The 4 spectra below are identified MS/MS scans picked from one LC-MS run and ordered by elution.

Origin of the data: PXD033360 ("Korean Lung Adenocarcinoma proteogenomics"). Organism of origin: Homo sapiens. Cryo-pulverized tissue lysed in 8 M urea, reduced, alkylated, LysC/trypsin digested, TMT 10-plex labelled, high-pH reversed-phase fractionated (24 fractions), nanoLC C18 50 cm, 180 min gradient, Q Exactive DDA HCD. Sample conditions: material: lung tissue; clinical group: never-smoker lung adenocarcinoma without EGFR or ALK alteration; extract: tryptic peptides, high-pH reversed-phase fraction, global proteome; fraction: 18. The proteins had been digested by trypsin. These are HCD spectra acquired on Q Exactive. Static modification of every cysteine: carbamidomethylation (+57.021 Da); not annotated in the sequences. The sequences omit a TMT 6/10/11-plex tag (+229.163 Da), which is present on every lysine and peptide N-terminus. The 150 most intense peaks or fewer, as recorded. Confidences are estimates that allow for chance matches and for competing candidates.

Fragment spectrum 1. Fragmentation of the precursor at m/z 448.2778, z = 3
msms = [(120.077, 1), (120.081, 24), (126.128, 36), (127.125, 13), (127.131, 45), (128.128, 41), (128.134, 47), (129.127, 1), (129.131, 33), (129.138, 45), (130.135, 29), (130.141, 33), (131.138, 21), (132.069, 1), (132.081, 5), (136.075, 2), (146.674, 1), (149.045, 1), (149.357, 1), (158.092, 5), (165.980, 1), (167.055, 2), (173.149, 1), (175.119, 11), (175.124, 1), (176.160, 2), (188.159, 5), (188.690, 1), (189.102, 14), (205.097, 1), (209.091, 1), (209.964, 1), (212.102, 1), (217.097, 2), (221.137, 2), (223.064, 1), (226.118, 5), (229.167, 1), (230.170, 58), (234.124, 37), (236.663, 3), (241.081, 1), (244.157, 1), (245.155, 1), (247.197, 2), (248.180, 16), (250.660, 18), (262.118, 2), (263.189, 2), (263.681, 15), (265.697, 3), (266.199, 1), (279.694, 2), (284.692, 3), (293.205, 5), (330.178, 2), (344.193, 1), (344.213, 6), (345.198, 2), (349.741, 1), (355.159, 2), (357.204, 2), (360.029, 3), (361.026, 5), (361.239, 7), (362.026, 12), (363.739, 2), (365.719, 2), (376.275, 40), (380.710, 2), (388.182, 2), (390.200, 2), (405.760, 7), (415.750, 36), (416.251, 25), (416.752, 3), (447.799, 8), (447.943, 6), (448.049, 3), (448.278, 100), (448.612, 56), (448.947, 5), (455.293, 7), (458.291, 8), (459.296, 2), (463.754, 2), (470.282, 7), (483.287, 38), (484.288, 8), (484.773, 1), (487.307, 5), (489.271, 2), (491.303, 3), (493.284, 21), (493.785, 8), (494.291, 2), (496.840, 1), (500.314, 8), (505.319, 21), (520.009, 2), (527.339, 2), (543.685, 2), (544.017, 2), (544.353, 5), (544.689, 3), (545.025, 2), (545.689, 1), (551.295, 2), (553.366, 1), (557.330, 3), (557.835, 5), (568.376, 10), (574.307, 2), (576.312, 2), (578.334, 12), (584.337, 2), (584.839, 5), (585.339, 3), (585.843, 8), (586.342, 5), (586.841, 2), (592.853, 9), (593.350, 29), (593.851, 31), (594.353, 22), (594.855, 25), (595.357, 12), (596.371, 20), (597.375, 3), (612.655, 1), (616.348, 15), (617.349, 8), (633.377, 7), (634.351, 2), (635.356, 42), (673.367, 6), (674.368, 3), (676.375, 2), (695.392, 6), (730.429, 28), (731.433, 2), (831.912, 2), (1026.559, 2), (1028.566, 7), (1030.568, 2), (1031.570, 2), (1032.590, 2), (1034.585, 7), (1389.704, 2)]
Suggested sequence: NRIPQEK (secure, 99%)
Modified residues: only the fixed ones
Calculated monoisotopic mass: 1341.8134 Da
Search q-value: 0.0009
Protein match: Nuclear speckle splicing regulatory protein 1 (NSRP1, Q9H0G5)
Order taken from the database: none
Matched peaks:
* 376.275 = y1
* 505.319 = y2
* 633.377 = y3
* 730.429 = y4
* 365.719 = y4++
* 344.213 = b1
* 500.314 = b2
* 250.660 = b2++
* 487.307 = y2-H2O
* 244.157 = y2-H2O++
* 616.348 = y3-NH3
* 357.204 = y4-NH3++
* 491.303 = y6-H2O++
* 483.287 = b2-NH3
* 596.371 = b3-NH3
* 448.278 = precursor+++
* 355.159 = int(PQE)
* 230.170 = tag ion
* 126.128 = reporter ion
* 127.125 = reporter ion
* 127.131 = reporter ion
* 128.128 = reporter ion
* 128.134 = reporter ion
* 129.127 = reporter ion
* 129.131 = reporter ion
* 129.138 = reporter ion
* 130.135 = reporter ion
* 130.141 = reporter ion
* 131.138 = reporter ion
* 448.612 = precursor+++ isotope
* 448.947 = precursor+++ 2nd isotope
* 484.288 = b2-NH3 isotope
* 597.375 = b3-NH3 isotope
* 617.349 = y3-NH3 isotope
* 731.433 = y4 isotope

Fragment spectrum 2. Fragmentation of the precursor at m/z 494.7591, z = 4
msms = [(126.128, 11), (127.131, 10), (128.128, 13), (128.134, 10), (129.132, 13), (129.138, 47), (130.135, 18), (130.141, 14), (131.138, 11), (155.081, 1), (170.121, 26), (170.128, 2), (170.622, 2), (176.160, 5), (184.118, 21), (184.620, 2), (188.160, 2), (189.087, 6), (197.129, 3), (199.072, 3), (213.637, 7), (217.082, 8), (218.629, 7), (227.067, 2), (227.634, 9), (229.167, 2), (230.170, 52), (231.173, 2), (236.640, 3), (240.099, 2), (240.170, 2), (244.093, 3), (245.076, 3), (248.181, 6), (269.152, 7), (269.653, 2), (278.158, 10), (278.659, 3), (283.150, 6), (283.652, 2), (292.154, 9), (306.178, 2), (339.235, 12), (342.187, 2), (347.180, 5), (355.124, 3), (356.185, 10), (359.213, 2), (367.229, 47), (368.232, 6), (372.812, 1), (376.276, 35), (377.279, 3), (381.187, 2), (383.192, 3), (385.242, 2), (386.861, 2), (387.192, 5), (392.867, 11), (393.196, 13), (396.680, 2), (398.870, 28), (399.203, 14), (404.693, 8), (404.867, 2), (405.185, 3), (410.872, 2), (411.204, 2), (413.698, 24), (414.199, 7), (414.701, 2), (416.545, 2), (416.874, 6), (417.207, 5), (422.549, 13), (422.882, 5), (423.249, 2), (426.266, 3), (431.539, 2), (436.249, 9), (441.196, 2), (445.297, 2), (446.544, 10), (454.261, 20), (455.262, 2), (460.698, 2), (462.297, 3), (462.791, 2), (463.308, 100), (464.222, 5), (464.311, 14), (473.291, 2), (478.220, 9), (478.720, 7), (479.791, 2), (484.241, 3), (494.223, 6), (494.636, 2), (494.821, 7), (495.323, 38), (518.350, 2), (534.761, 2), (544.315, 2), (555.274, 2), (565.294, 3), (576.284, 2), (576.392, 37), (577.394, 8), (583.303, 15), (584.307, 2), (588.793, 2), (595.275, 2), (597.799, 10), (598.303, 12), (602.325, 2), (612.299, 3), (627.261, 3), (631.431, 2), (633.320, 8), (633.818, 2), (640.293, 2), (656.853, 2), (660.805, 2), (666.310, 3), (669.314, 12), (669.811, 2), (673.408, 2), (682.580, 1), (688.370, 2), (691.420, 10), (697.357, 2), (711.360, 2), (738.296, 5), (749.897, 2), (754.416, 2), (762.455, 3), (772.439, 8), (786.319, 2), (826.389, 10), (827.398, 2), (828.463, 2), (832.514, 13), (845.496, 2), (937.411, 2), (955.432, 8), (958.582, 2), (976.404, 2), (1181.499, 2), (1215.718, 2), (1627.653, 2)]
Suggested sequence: HSEQNELM[Oxidation]ADISK (secure, 99%)
Modified residues: oxidation on M8
Calculated monoisotopic mass: 1975.0086 Da
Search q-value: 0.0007
Protein match: cTAGE family member 2 (CTAGE1, Q96RT6)
Order taken from the database: N5-M8
Matched peaks:
* 376.276 = y1
* 463.308 = y2
* 576.392 = y3
* 691.420 = y4
* 762.455 = y5
* 697.357 = y10++
* 367.229 = b1
* 184.118 = b1++
* 454.261 = b2
* 227.634 = b2++
* 583.303 = b3
* 292.154 = b3++
* 711.360 = b4
* 356.185 = b4++
* 445.297 = y2-H2O
* 673.408 = y4-H2O
* 845.496 = y6-CH4SO
* 958.582 = y7-CH4SO
* 436.249 = b2-H2O
* 218.629 = b2-H2O++
* 565.294 = b3-H2O
* 283.150 = b3-H2O++
* 347.180 = b4-H2O++
* 404.693 = b5-NH3++
* 339.235 = a1
* 426.266 = a2
* 189.087 = int(SE-CO)
* 199.072 = int(SE-H2O)
* 217.082 = int(SE)
* 244.093 = int(NE)
* 230.170 = tag ion
* 126.128 = reporter ion
* 127.131 = reporter ion
* 128.128 = reporter ion
* 128.134 = reporter ion
* 129.132 = reporter ion
* 129.138 = reporter ion
* 130.135 = reporter ion
* 130.141 = reporter ion
* 131.138 = reporter ion
* 184.620 = b1++ isotope
* 231.173 = tag ion isotope
* 283.652 = b3-H2O++ isotope
* 368.232 = b1 isotope
* 377.279 = y1 isotope
* 455.262 = b2 isotope
* 464.311 = y2 isotope
* 577.394 = y3 isotope
* 584.307 = b3 isotope

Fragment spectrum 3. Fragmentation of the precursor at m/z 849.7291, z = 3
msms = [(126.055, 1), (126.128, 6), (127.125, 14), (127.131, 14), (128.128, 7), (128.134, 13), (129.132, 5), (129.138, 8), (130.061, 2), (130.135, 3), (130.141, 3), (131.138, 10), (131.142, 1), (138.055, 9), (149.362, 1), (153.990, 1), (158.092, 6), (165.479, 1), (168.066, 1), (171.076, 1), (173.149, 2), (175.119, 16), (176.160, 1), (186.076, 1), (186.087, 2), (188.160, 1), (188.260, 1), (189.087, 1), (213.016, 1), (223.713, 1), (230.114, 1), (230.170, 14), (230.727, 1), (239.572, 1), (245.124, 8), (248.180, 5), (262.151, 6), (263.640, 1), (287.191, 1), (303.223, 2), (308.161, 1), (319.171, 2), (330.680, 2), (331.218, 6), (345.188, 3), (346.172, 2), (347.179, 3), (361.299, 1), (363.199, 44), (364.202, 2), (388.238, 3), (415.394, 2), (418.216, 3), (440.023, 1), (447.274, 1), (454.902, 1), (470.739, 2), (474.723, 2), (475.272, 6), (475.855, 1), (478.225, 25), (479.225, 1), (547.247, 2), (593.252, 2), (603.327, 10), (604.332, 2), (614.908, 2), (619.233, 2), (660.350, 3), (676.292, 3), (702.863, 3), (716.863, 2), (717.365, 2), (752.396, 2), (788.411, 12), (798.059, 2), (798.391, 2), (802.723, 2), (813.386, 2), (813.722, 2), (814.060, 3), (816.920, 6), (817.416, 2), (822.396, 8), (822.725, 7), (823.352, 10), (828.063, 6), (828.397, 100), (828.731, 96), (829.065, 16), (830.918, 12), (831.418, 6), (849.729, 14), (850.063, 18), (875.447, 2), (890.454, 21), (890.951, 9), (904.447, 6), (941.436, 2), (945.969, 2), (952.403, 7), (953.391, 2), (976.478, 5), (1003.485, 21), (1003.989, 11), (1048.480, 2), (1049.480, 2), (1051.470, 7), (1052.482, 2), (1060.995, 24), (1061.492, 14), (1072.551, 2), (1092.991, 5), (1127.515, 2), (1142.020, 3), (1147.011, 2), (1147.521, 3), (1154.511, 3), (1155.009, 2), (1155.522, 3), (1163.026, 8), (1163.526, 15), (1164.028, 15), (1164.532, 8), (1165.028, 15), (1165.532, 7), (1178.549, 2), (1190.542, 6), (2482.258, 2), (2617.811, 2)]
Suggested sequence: TGSQGQCTQVRVEFM[Oxidation]DDTSR (secure, 99%)
Modified residues: oxidation on M15
Calculated monoisotopic mass: 2546.1692 Da
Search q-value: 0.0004
Protein match: Small ribosomal subunit protein eS28 (RPS28, P62857)
Order taken from the database: C7-R11, V12-E13
Matched peaks:
* 175.119 = y1
* 262.151 = y2
* 363.199 = y3
* 478.225 = y4
* 593.252 = y5
* 331.218 = b1
* 388.238 = b2
* 475.272 = b3
* 603.327 = b4
* 660.350 = b5
* 788.411 = b6
* 716.863 = b11++
* 830.918 = b13++
* 904.447 = b14++
* 1092.991 = b17++
* 158.092 = y1-NH3
* 245.124 = y2-NH3
* 345.188 = y3-H2O
* 346.172 = y3-NH3
* 676.292 = y6-CH4SO
* 823.352 = y7-CH4SO
* 952.403 = y8-CH4SO
* 1051.470 = y9-CH4SO
* 822.396 = b13-NH3++
* 303.223 = a1
* 447.274 = a3
* 828.397 = precursor-CH4SO+++
* 849.729 = precursor+++
* 230.170 = tag ion
* 126.128 = reporter ion
* 127.125 = reporter ion
* 127.131 = reporter ion
* 128.128 = reporter ion
* 128.134 = reporter ion
* 129.132 = reporter ion
* 129.138 = reporter ion
* 130.135 = reporter ion
* 130.141 = reporter ion
* 131.138 = reporter ion
* 131.142 = reporter ion
* 364.202 = y3 isotope
* 479.225 = y4 isotope
* 604.332 = b4 isotope
* 717.365 = b11++ isotope
* 828.731 = precursor-CH4SO+++ isotope
* 829.065 = precursor-CH4SO+++ 2nd isotope
* 831.418 = b13++ isotope
* 850.063 = precursor+++ isotope
* 1052.482 = y9-CH4SO isotope

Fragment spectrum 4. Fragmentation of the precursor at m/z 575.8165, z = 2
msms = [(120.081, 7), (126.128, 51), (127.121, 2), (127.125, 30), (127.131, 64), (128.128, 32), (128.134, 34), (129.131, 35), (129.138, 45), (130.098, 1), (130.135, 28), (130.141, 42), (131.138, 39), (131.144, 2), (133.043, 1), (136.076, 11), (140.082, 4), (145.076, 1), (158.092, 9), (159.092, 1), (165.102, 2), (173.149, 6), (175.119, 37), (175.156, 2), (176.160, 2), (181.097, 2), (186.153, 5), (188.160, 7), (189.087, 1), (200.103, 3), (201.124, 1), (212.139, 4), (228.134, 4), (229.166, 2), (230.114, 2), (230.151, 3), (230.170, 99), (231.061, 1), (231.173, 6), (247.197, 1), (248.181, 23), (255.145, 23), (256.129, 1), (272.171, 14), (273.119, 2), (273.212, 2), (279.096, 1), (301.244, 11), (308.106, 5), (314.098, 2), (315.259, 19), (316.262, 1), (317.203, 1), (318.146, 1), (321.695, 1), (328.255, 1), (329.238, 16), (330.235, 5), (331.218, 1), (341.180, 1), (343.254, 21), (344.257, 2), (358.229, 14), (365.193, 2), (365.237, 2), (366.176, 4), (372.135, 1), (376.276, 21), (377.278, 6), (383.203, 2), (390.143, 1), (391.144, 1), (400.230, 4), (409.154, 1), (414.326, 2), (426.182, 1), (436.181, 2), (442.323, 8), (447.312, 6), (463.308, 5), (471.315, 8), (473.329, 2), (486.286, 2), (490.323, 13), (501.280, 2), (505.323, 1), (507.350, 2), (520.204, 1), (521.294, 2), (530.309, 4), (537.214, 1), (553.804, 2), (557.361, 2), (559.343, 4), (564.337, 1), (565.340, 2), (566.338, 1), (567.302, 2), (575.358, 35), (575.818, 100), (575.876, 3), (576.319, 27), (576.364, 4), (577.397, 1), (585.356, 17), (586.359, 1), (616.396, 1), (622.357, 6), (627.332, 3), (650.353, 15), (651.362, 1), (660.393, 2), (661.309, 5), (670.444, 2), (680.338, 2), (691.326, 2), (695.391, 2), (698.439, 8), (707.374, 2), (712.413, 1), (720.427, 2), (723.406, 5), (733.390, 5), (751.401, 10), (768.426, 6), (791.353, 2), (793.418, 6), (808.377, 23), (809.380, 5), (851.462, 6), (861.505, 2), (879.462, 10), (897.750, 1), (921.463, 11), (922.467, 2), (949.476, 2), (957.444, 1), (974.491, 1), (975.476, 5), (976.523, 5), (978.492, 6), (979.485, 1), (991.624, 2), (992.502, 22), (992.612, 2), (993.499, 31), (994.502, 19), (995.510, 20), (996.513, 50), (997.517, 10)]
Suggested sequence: IFCTQPR (secure, 99%)
Modified residues: only the fixed ones
Calculated monoisotopic mass: 1149.6168 Da
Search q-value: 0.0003
Protein match: 3'-5' RNA helicase YTHDC2 (YTHDC2, Q9H6S0)
Order taken from the database: none
Matched peaks:
* 175.119 = y1
* 272.171 = y2
* 400.230 = y3
* 501.280 = y4
* 661.309 = y5
* 808.377 = y6
* 343.254 = b1
* 490.323 = b2
* 650.353 = b3
* 751.401 = b4
* 879.462 = b5
* 158.092 = y1-NH3
* 255.145 = y2-NH3
* 383.203 = y3-NH3
* 791.353 = y6-NH3
* 733.390 = b4-H2O
* 315.259 = a1
* 622.357 = a3
* 723.406 = a4
* 851.462 = a5
* 567.302 = precursor-NH3++
* 575.818 = precursor++
* 372.135 = int(CTQ-H2O)
* 390.143 = int(CTQ)
* 391.144 = int(FCT-H2O)
* 409.154 = int(FCT)
* 537.214 = int(FCTQ)
* 120.081 = imm(F)
* 133.043 = imm(C(cam))
* 230.170 = tag ion
* 126.128 = reporter ion
* 127.121 = reporter ion
* 127.125 = reporter ion
* 127.131 = reporter ion
* 128.128 = reporter ion
* 128.134 = reporter ion
* 129.131 = reporter ion
* 129.138 = reporter ion
* 130.135 = reporter ion
* 130.141 = reporter ion
* 131.138 = reporter ion
* 131.144 = reporter ion
* 231.173 = tag ion isotope
* 316.262 = a1 isotope
* 344.257 = b1 isotope
* 576.319 = precursor++ isotope
* 651.362 = b3 isotope
* 809.380 = y6 isotope